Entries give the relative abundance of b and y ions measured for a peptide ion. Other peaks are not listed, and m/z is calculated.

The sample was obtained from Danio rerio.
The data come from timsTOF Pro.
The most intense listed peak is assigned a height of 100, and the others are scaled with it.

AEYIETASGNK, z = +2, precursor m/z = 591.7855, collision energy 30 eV
364.15[80] = b3;
405.21[40] = y4;
476.25[57] = y5;
577.29[67] = y6;
706.34[54] = y7;
707.32[100] = b6;
819.42[26] = y8;
982.48[26] = y9

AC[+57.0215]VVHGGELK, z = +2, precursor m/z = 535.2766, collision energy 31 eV
232.08[57] = b2;
260.20[62] = y2;
331.14[100] = b3;
389.24[13] = y3;
430.21[47] = b4;
446.26[29] = y4;
503.28[39] = y5;
567.27[51] = b5;
624.29[20] = b6;
640.34[96] = y6;
681.31[24] = b7;
739.41[4] = y7;
810.36[33] = b8;
838.48[23] = y8;
923.44[21] = b9;
998.51[9] = y9

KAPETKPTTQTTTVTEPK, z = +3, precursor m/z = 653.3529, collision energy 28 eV
200.14[16] = b2;
244.17[19] = y2;
388.21[36] = y7++;
426.23[12] = b4;
427.24[28] = b8++;
474.26[24] = y4;
527.28[36] = b5;
541.80[27] = b10++;
553.29[67] = y10++;
573.32[6] = y5;
592.32[44] = b11++;
642.84[23] = b12++;
652.34[21] = y12++;
655.38[14] = b6;
674.37[19] = y6;
693.37[24] = b13++;
716.39[32] = y13++;
742.90[16] = b14++;
766.91[56] = y14++;
775.42[8] = y7;
793.43[6] = b15++;
831.43[27] = y15++;
853.48[22] = b8;
857.95[28] = b16++;
876.47[26] = y8;
879.96[100] = y16++;
906.47[22] = b17++;
915.48[30] = y17++;
954.53[15] = b9;
1004.53[5] = y9;
1105.57[6] = y10;
1303.67[6] = y12

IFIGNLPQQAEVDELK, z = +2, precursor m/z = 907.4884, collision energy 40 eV
260.20[45] = y2;
261.16[33] = b2;
374.24[36] = b3;
389.24[23] = y3;
431.27[47] = b4;
504.27[21] = y4;
545.31[13] = b5;
603.33[12] = y5;
658.39[100] = b6;
732.38[27] = y6;
755.45[8] = b7;
803.41[14] = y7;
931.47[6] = y8;
1011.56[6] = b9;
1156.58[40] = y10;
1269.67[7] = y11

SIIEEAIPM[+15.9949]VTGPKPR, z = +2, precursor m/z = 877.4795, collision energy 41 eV
314.21[70] = b3;
443.25[100] = b4;
497.32[11] = y4;
554.34[39] = y5;
572.29[40] = b5;
643.33[65] = b6;
655.39[66] = y6;
754.46[70] = y7;
756.41[72] = b7;
901.49[13] = y8;
998.55[67] = y9;
1111.63[16] = y10;
1182.67[62] = y11;
1311.71[11] = y12

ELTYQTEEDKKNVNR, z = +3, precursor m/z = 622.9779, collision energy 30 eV
243.13[37] = b2;
289.16[16] = y2;
315.69[49] = y5++;
344.18[31] = b3;
379.74[47] = y6++;
388.23[19] = y3;
437.25[32] = y7++;
501.77[5] = y8++;
502.27[40] = y4;
507.24[11] = b4;
566.29[53] = y9++;
616.82[33] = y10++;
630.37[60] = y5;
635.30[33] = b5;
680.84[27] = y11++;
736.35[24] = b6;
758.46[39] = y6;
762.38[29] = y12++;
812.90[100] = y13++;
869.44[28] = y14++;
1002.53[23] = y8;
1131.58[14] = y9;
1232.62[28] = y10

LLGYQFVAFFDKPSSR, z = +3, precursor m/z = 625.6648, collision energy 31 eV
227.18[21] = b2;
349.18[24] = y3;
446.24[38] = y4;
492.25[31] = y8++;
527.77[70] = y9++;
574.33[81] = y5;
575.32[87] = b5;
577.30[25] = y10++;
650.84[73] = y11++;
689.36[24] = y6;
714.87[8] = y12++;
715.38[100] = b12++;
722.39[8] = b6;
796.40[40] = y13++;
821.46[9] = b7;
824.91[58] = y14++;
836.43[37] = y7;
881.45[8] = y15++;
892.49[20] = b8;
983.49[8] = y8;
1054.53[25] = y9;
1153.60[44] = y10;
1300.67[9] = y11;
1301.66[8] = b11

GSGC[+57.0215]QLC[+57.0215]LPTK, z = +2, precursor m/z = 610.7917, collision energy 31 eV
248.16[29] = y2;
345.21[100] = y3;
362.11[35] = b4;
458.30[26] = y4;
490.17[7] = b5;
603.26[36] = b6;
618.33[21] = y5;
731.41[29] = y6;
763.29[8] = b7;
859.47[16] = y7;
876.37[53] = b8;
973.42[27] = b9;
1076.52[17] = y9

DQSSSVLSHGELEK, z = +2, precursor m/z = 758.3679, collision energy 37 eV
244.09[72] = b2;
276.16[21] = y2;
331.12[43] = b3;
389.24[55] = y3;
418.16[64] = b4;
518.28[40] = y4;
575.30[84] = y5;
604.26[40] = b6;
712.36[91] = y6;
717.34[64] = b7;
799.39[100] = y7;
804.37[38] = b8;
912.48[86] = y8;
1011.55[16] = y9;
1098.58[16] = y10;
1127.50[40] = b11;
1185.61[33] = y11;
1272.64[33] = y12

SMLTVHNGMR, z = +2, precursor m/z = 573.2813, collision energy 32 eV
306.16[24] = y2;
332.16[32] = b3;
363.18[27] = y3;
433.21[19] = b4;
477.22[40] = y4;
532.28[18] = b5;
614.28[100] = y5;
669.34[7] = b6;
713.35[66] = y6;
783.38[19] = b7;
814.40[65] = y7;
927.48[7] = y8

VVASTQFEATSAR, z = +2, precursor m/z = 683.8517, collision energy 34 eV
270.18[57] = b3;
333.19[19] = y3;
357.21[55] = b4;
434.24[57] = y4;
458.26[65] = b5;
505.27[68] = y5;
586.32[34] = b6;
634.32[100] = y6;
733.39[21] = b7;
781.38[47] = y7;
909.44[22] = y8;
1010.49[38] = y9;
1097.52[36] = y10;
1168.56[76] = y11